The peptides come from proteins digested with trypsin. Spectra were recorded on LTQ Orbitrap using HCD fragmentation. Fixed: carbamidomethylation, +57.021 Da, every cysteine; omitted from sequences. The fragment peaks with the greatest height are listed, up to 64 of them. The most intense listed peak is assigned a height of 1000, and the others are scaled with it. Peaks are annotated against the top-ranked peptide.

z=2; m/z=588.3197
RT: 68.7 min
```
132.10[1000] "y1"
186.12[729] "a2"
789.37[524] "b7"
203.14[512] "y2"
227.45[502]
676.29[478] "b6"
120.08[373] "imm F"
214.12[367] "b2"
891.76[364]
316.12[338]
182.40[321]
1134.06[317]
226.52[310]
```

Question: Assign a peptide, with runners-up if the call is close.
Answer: NVFDEAILAAL (very high, 99%)

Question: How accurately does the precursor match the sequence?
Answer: Calc. m/z 588.3190, error +1.2 ppm.

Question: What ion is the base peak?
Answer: The peak at m/z 132.10 comes from y1, that is, the last residue (L), charge 1+.